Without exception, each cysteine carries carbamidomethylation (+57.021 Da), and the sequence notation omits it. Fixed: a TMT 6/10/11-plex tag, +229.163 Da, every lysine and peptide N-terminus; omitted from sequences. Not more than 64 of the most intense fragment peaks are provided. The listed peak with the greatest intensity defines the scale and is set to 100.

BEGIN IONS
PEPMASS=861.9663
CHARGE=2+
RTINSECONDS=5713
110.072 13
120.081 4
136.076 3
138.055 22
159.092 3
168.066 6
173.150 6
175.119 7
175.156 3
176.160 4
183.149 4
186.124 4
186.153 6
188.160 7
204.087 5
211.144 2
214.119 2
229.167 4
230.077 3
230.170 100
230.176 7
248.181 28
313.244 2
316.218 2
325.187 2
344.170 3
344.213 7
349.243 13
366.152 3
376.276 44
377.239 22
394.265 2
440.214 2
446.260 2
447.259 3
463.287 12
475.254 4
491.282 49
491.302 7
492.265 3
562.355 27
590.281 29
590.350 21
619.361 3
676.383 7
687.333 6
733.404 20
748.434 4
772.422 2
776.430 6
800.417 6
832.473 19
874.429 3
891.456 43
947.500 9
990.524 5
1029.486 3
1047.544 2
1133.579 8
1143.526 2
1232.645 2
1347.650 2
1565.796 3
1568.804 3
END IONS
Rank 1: FNVWDVGGQDK, probability 0.99
Mods: only the fixed ones; Formula: C73[13C]8H121N17[15N]2O22; Monoisotopic mass: 1721.9143 Da; Cleavages seen: 10 of 10; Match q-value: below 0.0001; Source protein: ADP-ribosylation factor 6 (ARF6, P62330); Protein positions: 59-69; Species: Homo sapiens; Measured neutral mass: 1721.918 Da; Order taken from the database: none
Peak annotations: 120.081 is F immonium; 159.092 is W immonium; 186.124 is int. NV-CO; 214.119 is int. NV; 230.170 is intact tag; 349.243 is a1; 376.276 is y1; 377.239 is b1; 463.287 is a2; 491.282 is b2; 491.302 is y2; 562.355 is a3; 590.350 is b3; 619.361 is y3; 676.383 is y4; 733.404 is y5; 748.434 is a4; 776.430 is b4; 832.473 is y6; 874.429 is b5-NH3; 891.456 is b5; 947.500 is y7; 990.524 is b6; 1047.544 is b7; 1133.579 is y8; 1347.650 is b10

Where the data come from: This one is from Homo sapiens. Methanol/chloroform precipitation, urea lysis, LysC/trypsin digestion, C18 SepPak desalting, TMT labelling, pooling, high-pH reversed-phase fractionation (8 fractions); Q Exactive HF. Sample details: run type: fraction series; material: cells; fraction: 6. Digestion enzyme: trypsin. Note that the data were acquired on Q Exactive HF with HCD fragmentation.